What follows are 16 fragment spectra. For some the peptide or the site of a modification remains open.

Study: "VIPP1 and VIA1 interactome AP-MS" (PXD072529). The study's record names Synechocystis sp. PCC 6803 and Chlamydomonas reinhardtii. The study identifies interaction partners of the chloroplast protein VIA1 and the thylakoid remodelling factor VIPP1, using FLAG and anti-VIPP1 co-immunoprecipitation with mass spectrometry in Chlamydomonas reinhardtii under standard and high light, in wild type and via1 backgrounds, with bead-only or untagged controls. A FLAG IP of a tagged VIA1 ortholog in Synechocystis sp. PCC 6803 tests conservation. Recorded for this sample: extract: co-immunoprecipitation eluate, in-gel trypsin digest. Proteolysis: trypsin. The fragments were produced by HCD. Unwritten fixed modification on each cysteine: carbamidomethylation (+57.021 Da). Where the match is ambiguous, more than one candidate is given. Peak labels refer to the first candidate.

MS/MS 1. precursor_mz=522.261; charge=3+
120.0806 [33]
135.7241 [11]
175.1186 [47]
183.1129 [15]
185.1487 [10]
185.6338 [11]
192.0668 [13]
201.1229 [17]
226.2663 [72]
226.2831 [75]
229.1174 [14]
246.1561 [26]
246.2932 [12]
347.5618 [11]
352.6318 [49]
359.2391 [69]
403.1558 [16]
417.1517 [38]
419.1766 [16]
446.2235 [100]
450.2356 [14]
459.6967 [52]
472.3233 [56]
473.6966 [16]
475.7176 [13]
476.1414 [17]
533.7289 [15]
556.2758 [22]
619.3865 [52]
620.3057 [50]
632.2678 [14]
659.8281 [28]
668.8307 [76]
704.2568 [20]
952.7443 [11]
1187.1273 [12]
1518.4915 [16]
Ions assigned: 120.0806 is imm(F) | 175.1186 is y1 | 201.1229 is a2 | 229.1174 is b2 | 246.1561 is y2 | 359.2391 is y3 | 446.2235 is y12+++ | 472.3233 is y4 | 476.1414 is internal PGAPD[+37.9469] | 556.2758 is y9++ | 619.3865 is y5 | 620.3057 is y11++ | 659.8281 is y12-H2O++ | 668.8307 is y12++ | 704.2568 is b7
Peptide candidates: {"LDPGAPDELFILAR and a calcium ion in place of two protons (+37.947 Da), position not fixed by the fragments": "90%"}
Neutral mass: 1563.761 Da

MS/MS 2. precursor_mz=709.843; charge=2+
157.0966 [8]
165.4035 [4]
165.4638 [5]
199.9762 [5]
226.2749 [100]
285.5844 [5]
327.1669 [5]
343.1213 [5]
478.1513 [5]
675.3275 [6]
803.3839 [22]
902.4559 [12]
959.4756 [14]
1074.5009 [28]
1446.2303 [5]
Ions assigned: 157.0966 is b2 | 327.1669 is b4-H2O | 675.3275 is y5 | 803.3839 is y6 | 902.4559 is y7 | 959.4756 is y8 | 1074.5009 is y9
Peptide candidates: {"VGSTN[+0.9840]GVQEELER": "90%"}
Explained intensity: 42%; Neutral mass: 1417.671 Da

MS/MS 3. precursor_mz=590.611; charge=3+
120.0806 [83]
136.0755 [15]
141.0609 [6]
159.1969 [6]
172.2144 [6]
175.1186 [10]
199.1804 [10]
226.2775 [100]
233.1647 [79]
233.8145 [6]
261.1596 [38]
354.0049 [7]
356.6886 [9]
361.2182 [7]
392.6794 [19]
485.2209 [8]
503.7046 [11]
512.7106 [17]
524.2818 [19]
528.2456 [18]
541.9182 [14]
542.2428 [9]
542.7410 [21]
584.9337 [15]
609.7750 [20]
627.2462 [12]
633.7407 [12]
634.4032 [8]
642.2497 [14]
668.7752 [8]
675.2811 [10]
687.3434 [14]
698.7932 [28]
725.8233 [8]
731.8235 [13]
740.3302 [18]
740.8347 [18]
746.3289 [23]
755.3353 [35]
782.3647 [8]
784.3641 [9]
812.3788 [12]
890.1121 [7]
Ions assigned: 120.0806 is imm(F) | 136.0755 is imm(Y) | 175.1186 is y1 | 233.1647 is a2 | 261.1596 is b2 | 361.2182 is y3 | 485.2209 is y8-NH3++ | 524.2818 is y4 | 584.9337 is precursor-NH3+++ | 633.7407 is y11-NH3++ | 642.2497 is y11++ | 687.3434 is y5 | 698.7932 is y12++ | 746.3289 is y13-H2O++ | 755.3353 is y13++
Peptide candidates: {"FIILGSDANNYYVSR, carrying a calcium ion in place of two protons (+37.947 Da) at an undetermined site": "90%"}
Neutral mass: 1768.811 Da

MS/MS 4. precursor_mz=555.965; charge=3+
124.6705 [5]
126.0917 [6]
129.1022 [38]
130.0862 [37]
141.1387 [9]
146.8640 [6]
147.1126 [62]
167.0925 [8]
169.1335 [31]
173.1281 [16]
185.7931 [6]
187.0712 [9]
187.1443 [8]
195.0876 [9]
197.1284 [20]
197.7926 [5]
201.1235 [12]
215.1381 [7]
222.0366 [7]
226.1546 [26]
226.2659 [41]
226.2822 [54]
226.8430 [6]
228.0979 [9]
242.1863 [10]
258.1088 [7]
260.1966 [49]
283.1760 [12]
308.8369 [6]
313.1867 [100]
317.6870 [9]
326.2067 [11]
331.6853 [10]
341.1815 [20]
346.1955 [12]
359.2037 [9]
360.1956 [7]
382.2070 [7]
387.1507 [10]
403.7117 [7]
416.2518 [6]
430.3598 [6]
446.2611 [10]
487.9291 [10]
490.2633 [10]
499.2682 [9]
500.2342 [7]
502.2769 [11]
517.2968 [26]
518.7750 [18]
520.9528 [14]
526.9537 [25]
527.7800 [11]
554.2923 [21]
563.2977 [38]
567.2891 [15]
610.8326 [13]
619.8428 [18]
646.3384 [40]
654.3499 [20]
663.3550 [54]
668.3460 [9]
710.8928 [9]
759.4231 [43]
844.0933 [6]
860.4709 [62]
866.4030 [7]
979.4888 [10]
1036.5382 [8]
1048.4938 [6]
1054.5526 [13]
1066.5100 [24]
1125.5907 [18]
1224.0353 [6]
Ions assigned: 129.1022 is y1-H2O | 130.0862 is y1-NH3 | 147.1126 is y1 | 167.0925 is internal GH-CO | 187.0712 is internal GE | 187.1443 is internal TL-CO | 195.0876 is internal GH | 197.1284 is internal TL-H2O | 215.1381 is internal TL | 228.0979 is b3-H2O | 242.1863 is y2-H2O | 258.1088 is internal EAG | 260.1966 is y2 | 341.1815 is b4-H2O | 387.1507 is internal EAGE | 403.7117 is b9++ | 446.2611 is y4 | 490.2633 is y9-H2O++ | 499.2682 is y9++ | 517.2968 is y5 | 518.7750 is y10-H2O++ | 526.9537 is y16+++ | 527.7800 is y10++ | 554.2923 is y11-H2O++ | 563.2977 is y11++ | 610.8326 is y12-H2O++ | 619.8428 is y12++ | 646.3384 is y6 | 654.3499 is y13++ | 710.8928 is y14++ | 759.4231 is y7 | 860.4709 is y8 | 1036.5382 is y10-H2O | 1054.5526 is y10 | 1125.5907 is y11
Peptide candidates: {"SGTLS[-18.0106]LAGHTIEAGEIK": "75%", "SGT[-18.0106]LSLAGHTIEAGEIK": "10%", "another sequence or form": "15%"}
Neutral mass: 1664.873 Da

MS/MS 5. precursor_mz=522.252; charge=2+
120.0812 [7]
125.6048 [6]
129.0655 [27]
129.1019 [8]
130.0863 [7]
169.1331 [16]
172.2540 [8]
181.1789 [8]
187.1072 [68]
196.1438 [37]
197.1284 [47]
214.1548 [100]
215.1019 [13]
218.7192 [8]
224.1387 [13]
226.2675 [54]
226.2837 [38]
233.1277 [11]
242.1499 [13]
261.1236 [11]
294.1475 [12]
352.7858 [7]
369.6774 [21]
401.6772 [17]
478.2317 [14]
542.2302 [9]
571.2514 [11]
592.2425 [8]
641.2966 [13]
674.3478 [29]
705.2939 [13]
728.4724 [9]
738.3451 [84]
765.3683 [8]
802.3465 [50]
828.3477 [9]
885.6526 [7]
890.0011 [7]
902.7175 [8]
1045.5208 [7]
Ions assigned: 129.1019 is y1-H2O | 130.0863 is y1-NH3 | 214.1548 is a2 | 224.1387 is b2-H2O | 242.1499 is b2 | 261.1236 is y2-NH3 | 401.6772 is y6++ | 542.2302 is y4 | 705.2939 is y5 | 802.3465 is y6
Peptide candidates: {"QIPYTM[+31.9898]MK": "25%", "QIPYTMM[+31.9898]K": "15%", "another sequence or form": "60%"}
Neutral mass: 1042.489 Da

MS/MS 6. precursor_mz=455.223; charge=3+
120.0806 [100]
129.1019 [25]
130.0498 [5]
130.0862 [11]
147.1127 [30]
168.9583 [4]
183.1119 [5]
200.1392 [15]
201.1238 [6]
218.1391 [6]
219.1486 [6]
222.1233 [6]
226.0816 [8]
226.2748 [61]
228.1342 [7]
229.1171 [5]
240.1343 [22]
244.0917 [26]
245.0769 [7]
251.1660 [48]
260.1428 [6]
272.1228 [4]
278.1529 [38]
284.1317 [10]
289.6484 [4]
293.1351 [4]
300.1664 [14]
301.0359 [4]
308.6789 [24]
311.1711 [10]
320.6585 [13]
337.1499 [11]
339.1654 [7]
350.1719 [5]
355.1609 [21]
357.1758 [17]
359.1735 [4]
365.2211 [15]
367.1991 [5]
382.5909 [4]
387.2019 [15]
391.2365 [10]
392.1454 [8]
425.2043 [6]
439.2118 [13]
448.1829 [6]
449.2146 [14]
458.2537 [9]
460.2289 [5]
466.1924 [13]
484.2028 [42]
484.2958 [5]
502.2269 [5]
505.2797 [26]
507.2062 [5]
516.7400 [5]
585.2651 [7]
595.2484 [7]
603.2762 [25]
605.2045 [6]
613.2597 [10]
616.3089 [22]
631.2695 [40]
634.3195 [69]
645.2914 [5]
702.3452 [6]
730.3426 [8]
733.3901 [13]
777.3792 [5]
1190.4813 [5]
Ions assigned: 120.0806 is imm(F) | 129.1019 is y1-H2O | 130.0862 is y1-NH3 | 147.1127 is y1 | 200.1392 is internal NI-CO | 201.1238 is internal VE-CO | 222.1233 is b2-H2O | 226.0816 is internal EN-H2O | 228.1342 is internal NI | 229.1171 is internal VE | 240.1343 is b2 | 244.0917 is internal EN | 245.0769 is internal DE | 260.1428 is y2-H2O | 278.1529 is y2 | 337.1499 is b3-H2O | 339.1654 is internal ENI-H2O | 355.1609 is b3 | 357.1758 is internal ENI | 359.1735 is internal NIM | 367.1991 is y6++ | 391.2365 is y3 | 392.1454 is internal DEF | 449.2146 is precursor-H2O+++ | 466.1924 is b4-H2O | 484.2028 is b4 | 505.2797 is y4 | 603.2762 is a5 | 613.2597 is b5-H2O | 616.3089 is y5-H2O | 631.2695 is b5 | 634.3195 is y5 | 702.3452 is a6 | 730.3426 is b6 | 733.3901 is y6
Peptide candidates: {"[-18.0106]-EKDEFVENIMK": "75%", "another sequence or form": "25%"}
Neutral mass: 1362.647 Da

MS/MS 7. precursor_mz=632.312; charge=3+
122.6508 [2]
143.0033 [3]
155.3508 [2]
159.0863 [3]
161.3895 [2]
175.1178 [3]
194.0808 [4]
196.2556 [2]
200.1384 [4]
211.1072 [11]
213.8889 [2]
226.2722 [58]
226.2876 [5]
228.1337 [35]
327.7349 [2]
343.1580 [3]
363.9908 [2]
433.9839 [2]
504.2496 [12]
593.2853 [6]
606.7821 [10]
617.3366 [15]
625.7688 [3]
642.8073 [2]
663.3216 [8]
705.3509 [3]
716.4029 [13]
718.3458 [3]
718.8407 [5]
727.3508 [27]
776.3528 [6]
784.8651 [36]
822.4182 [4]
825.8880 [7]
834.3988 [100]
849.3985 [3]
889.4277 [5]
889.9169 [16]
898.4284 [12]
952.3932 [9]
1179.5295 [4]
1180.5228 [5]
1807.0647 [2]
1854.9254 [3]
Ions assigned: 175.1178 is y1 | 200.1384 is a2 | 211.1072 is b2-NH3 | 228.1337 is b2 | 343.1580 is internal QVD | 504.2496 is y4 | 606.7821 is y12++ | 617.3366 is y5 | 663.3216 is y13++ | 716.4029 is y6 | 718.3458 is y14-H2O++ | 718.8407 is y14-NH3++ | 727.3508 is y14++ | 776.3528 is y15-NH3++ | 784.8651 is y15++ | 825.8880 is y16-NH3++ | 834.3988 is y16++ | 889.4277 is y17-H2O++ | 889.9169 is y17-NH3++ | 898.4284 is y17++ | 1179.5295 is b12 | 1180.5228 is b12 M+1
Peptide candidates: {"VQVDQLSGASGDVLNNTR + a sodium ion in place of a proton (+21.982 Da) (site open)": "90%"}
Neutral mass: 1893.914 Da

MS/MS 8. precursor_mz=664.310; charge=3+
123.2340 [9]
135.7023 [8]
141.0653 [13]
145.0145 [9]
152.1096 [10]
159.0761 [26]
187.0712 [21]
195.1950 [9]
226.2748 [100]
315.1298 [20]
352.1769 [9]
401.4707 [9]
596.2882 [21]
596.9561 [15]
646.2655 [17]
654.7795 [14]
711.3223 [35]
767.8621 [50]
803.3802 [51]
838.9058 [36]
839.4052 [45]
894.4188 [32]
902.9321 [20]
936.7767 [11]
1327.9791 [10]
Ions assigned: 159.0761 is a2 | 187.0712 is b2 | 315.1298 is b3 | 352.1769 is y5++ | 646.2655 is y10-NH3++ | 654.7795 is y10++ | 711.3223 is y11++ | 767.8621 is y12++ | 803.3802 is y13++ | 838.9058 is y14++ | 839.4052 is y14++ M+1 | 894.4188 is y15-NH3++ | 902.9321 is y15++
Peptide candidates: {"GEQAALIW[+3.9949]EGNDENERR": "35%", "another sequence or form": "65%"}
Neutral mass: 1989.908 Da

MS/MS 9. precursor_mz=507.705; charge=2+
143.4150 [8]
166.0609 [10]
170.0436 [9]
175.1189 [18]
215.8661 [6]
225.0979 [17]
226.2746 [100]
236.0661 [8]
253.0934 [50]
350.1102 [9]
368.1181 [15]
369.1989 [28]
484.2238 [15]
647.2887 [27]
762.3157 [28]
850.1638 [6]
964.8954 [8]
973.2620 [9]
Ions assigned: 175.1189 is y1 | 225.0979 is a2 | 253.0934 is b2 | 350.1102 is b3-H2O | 368.1181 is b3 | 369.1989 is y3 | 484.2238 is y4 | 647.2887 is y5 | 762.3157 is y6
Peptide candidates: {"DHDYN[+0.9840]GHR": "99%"}
Explained intensity: 56%; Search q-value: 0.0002; Neutral mass: 1013.395 Da

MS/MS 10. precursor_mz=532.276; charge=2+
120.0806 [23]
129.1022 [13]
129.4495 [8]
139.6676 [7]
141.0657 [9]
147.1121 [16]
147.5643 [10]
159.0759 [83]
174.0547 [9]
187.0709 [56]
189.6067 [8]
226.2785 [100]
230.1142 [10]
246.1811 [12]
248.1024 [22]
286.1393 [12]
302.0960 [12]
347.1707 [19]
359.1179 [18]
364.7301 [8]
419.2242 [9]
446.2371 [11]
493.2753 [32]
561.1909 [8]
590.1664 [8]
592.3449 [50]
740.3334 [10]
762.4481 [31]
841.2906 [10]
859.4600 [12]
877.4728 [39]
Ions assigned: 129.1022 is y1-H2O | 147.1121 is y1 | 159.0759 is a2 | 187.0709 is b2 | 246.1811 is y2 | 248.1024 is internal GW[+3.9949] | 286.1393 is internal DGI | 302.0960 is b3 | 347.1707 is internal VGW[+3.9949] | 359.1179 is b4 | 419.2242 is y3-NH3 | 446.2371 is internal VGW[+3.9949]V | 493.2753 is y4 | 592.3449 is y5 | 762.4481 is y7 | 859.4600 is y8-H2O | 877.4728 is y8
Peptide candidates: {"DADGIVGW[+3.9949]VK": "90%"}
Explained intensity: 66%; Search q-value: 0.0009; Neutral mass: 1062.537 Da

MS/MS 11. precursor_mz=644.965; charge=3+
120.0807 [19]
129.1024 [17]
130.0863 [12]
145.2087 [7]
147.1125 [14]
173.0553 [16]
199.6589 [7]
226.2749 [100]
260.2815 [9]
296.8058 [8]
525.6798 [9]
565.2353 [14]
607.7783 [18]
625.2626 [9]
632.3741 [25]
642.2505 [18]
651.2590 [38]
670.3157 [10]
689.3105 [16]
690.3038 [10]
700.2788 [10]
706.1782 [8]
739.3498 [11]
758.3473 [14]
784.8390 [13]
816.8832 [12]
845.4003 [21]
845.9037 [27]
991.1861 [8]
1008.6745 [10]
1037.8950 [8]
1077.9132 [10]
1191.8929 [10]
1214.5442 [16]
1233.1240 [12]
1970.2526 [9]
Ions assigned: 120.0807 is imm(F) | 129.1024 is y1-H2O | 130.0863 is y1-NH3 | 147.1125 is y1 | 173.0553 is b2 | 607.7783 is y12++ | 632.3741 is y6 | 689.3105 is y13++ | 816.8832 is y16++ | 845.4003 is y17++ | 845.9037 is y17++ M+1 | 1214.5442 is y12
Peptide candidates: {"GDAGGVVYPGGAFDPLGFAK with a calcium ion in place of two protons (+37.947 Da) (unlocalised)": "40%", "another sequence or form": "60%"}
Neutral mass: 1931.873 Da

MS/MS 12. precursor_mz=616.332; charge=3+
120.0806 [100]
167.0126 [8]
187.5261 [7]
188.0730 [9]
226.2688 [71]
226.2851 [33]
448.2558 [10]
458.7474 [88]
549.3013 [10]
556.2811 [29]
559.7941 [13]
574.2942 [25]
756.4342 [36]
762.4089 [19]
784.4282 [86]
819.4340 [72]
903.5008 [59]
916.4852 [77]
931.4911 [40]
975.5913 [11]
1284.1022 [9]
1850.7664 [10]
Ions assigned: 120.0806 is imm(F) | 448.2558 is y4 | 458.7474 is y10++ | 549.3013 is y5 | 556.2811 is b6-H2O | 574.2942 is b6 | 756.4342 is a8 | 762.4089 is y8 | 784.4282 is b8 | 819.4340 is y9 | 903.5008 is a9 | 916.4852 is y10 | 931.4911 is b9
Peptide candidates: {"RGSSVSPLFPGGGVTFGPK": "90%"}
Explained intensity: 79%; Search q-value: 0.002; Neutral mass: 1845.974 Da

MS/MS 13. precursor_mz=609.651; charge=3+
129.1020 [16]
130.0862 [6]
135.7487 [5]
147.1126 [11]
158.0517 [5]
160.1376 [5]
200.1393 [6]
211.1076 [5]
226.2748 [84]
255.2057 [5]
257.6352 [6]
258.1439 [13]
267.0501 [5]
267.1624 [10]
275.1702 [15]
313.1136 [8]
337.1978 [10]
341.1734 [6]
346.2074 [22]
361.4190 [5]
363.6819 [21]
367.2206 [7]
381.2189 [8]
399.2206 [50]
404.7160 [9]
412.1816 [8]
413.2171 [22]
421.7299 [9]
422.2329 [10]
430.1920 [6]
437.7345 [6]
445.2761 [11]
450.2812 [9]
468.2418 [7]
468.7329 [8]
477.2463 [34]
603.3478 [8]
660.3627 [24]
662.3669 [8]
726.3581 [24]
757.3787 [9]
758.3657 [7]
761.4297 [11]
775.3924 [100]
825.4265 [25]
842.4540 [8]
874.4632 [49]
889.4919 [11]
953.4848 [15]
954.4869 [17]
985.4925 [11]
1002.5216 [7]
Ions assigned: 129.1020 is y1-H2O | 130.0862 is y1-NH3 | 147.1126 is y1 | 200.1393 is b2 | 258.1439 is y2-NH3 | 275.1702 is y2 | 337.1978 is b3 | 346.2074 is y3 | 363.6819 is b6++ | 413.2171 is b7++ | 437.7345 is y9++ | 445.2761 is y4 | 450.2812 is b4 | 468.2418 is b8-H2O++ | 468.7329 is b8-NH3++ | 477.2463 is b8++ | 603.3478 is y6 | 660.3627 is y7 | 726.3581 is b6 | 757.3787 is y8-H2O | 758.3657 is y8-NH3 | 761.4297 is b7-CH4SO | 775.3924 is y8 | 825.4265 is b7 | 874.4632 is y9 | 889.4919 is b8-CH4SO | 953.4848 is b8 | 954.4869 is b8 M+1 | 985.4925 is y10-NH3 | 1002.5216 is y10
Peptide candidates: {"KAHLM[+15.9949]EVQVN[+0.9840]GGTVAQK": "99%"}
Explained intensity: 67%; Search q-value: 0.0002; Neutral mass: 1825.931 Da

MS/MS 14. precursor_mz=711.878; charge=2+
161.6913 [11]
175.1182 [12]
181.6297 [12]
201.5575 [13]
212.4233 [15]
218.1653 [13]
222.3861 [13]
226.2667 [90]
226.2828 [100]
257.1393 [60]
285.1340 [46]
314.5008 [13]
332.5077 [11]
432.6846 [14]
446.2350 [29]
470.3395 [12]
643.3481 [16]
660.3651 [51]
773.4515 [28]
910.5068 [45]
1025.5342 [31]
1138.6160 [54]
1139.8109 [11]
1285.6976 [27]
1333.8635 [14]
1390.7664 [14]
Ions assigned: 175.1182 is y1 | 257.1393 is a2 | 285.1340 is b2 | 446.2350 is y4 | 643.3481 is y11++ | 660.3651 is y6 | 773.4515 is y7 | 910.5068 is y8 | 1025.5342 is y9 | 1138.6160 is y10 | 1285.6976 is y11
Peptide candidates: {"HFIDHLTIPSSR": "99%"}
Explained intensity: 53%; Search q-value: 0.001; Neutral mass: 1421.741 Da

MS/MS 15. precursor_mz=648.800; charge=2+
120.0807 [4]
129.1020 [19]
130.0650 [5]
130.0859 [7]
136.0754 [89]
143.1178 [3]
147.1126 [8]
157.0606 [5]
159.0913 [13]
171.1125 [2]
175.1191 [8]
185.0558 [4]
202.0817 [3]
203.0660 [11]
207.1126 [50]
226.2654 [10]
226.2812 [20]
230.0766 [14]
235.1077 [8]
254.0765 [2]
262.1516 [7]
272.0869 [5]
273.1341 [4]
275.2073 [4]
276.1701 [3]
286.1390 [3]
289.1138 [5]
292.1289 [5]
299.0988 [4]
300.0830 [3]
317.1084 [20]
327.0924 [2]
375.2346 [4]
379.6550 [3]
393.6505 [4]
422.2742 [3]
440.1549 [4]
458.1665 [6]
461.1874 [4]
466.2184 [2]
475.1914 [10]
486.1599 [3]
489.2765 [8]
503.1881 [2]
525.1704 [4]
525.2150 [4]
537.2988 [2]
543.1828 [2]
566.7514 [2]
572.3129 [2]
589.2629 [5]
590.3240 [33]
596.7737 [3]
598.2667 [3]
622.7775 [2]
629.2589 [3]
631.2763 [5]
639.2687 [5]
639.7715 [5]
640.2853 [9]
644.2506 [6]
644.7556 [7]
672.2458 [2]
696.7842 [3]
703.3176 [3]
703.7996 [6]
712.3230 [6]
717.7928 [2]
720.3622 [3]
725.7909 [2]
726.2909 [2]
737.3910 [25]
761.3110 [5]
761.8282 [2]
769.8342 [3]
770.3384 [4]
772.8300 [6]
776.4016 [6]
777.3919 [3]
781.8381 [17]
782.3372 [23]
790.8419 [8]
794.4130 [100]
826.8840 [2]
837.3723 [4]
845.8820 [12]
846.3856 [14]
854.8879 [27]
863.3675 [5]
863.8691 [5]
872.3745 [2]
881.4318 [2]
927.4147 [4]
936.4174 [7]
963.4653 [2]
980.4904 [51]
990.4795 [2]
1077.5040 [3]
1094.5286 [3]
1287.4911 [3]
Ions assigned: 120.0807 is imm(F) | 159.0913 is imm(W) | 175.1191 is y1 | 185.0558 is b2-H2O | 203.0660 is b2 | 262.1516 is y2 | 289.1138 is a3 | 299.0988 is b3-H2O | 300.0830 is b3-NH3 | 317.1084 is b3 | 375.2346 is y3 | 475.1914 is a4 | 486.1599 is b4-NH3 | 489.2765 is y4 | 503.1881 is b4 | 543.1828 is b5-NH3 | 572.3129 is y5-H2O | 590.3240 is y5 | 596.7737 is y10-NH3++ | 640.2853 is precursor-NH3++ | 720.3622 is y6-NH3 | 737.3910 is y6 | 776.4016 is y7-H2O | 777.3919 is y7-NH3 | 794.4130 is y7 | 963.4653 is y8-NH3 | 980.4904 is y8 | 1077.5040 is y9-NH3 | 1094.5286 is y9
Peptide candidates: {"SN[+0.9840]NWGFTNLSR": "98%"}
Explained intensity: 40%; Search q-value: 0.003; Neutral mass: 1295.585 Da

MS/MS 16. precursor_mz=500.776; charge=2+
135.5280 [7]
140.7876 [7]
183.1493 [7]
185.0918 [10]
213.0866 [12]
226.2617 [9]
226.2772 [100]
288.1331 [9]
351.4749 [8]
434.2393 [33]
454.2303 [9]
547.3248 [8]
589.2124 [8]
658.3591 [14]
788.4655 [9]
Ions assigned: 185.0918 is a2 | 213.0866 is b2 | 434.2393 is y3 | 454.2303 is b4 | 547.3248 is y4 | 658.3591 is y5-NH3 | 788.4655 is y6
Peptide candidates: {"DPLQLPW[+3.9949]K": "40%", "another sequence or form": "60%"}
Neutral mass: 999.537 Da